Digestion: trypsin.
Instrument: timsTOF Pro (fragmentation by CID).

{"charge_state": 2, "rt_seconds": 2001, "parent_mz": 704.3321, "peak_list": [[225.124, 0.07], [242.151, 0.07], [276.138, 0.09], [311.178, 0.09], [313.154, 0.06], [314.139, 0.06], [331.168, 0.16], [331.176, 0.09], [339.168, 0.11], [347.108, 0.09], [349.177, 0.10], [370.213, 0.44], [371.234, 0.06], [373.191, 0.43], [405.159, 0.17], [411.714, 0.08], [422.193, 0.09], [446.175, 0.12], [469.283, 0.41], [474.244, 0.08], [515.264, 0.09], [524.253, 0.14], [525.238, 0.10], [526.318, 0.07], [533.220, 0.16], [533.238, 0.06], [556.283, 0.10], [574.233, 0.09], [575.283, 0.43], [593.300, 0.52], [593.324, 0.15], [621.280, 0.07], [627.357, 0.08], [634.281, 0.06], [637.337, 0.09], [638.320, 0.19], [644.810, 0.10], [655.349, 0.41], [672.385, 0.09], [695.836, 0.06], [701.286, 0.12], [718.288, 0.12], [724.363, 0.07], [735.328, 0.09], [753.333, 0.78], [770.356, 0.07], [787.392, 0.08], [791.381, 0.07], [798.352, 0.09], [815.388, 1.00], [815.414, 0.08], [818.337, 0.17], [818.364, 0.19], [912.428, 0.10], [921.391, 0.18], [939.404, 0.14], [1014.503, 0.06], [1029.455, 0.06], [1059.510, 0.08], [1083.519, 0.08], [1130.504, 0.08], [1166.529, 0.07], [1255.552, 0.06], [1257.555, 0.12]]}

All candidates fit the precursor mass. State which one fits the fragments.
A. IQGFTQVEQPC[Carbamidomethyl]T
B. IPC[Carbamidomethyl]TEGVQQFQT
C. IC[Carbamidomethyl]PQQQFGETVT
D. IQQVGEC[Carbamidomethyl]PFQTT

D
Number of matched b and y ions: 2 for A, 0 for B, 0 for C and 11 for D.

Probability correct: 99%
Peak assignments:
| m/z | ion |
|---|---|
| 225.124 | b2-NH3 |
| 242.151 | b2 |
| 276.138 | int(FQ) |
| 331.168 | y3-H2O |
| 347.108 | int(GEC[Carbamidomethyl]) |
| 349.177 | y3 |
| 370.213 | b3 |
| 373.191 | int(PFQ) |
| 446.175 | int(VGEC[Carbamidomethyl]) |
| 469.283 | b4 |
| 474.244 | int(PFQT) |
| 593.300 | y5 |
| 627.357 | a6 |
| 637.337 | b6-H2O |
| 638.320 | b6-NH3 |
| 655.349 | b6 |
| 735.328 | y6-H2O |
| 753.333 | y6 |
| 787.392 | a7 |
| 798.352 | b7-NH3 |
| 815.388 | b7 |
| 912.428 | b8 |
| 921.391 | y8-H2O |
| 939.404 | y8 |
| 1059.510 | b9 |
| 1166.529 | y10 |